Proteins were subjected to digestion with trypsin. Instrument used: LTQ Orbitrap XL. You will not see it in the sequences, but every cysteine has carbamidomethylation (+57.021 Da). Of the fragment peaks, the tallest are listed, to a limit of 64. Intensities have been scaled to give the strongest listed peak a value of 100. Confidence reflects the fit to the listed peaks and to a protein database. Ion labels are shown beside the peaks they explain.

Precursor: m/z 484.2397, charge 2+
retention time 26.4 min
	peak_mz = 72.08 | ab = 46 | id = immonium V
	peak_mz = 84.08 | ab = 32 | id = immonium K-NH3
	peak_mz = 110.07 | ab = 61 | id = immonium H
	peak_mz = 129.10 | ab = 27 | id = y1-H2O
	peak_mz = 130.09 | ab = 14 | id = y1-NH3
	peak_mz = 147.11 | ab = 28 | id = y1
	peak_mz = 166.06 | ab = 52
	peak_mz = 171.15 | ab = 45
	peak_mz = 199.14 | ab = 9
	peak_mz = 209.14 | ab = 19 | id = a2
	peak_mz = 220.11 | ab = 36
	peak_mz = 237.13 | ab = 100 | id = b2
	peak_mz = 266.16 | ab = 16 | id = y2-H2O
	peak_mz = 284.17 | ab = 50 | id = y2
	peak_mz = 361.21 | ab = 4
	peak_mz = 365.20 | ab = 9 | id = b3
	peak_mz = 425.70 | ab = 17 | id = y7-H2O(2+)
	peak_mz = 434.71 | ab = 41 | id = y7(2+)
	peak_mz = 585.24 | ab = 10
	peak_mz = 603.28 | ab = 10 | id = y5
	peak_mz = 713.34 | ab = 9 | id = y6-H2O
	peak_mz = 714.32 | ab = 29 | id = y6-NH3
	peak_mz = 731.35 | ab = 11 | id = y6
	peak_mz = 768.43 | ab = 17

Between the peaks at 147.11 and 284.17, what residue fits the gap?
Delta = 137.06; match: histidine (H) (residue mass 137.06).

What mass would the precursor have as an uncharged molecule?
Multiplying (m/z − 1.00728) by 2 gives a neutral mass of 966.465 Da.

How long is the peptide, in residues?
It has 8 residues.

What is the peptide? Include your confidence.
{"VHQGFDHK": 0.99}

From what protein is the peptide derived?
Phosphoenolpyruvate synthase (ppsA, Q88L53), residues 172 to 179.

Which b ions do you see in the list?
b2 and b3.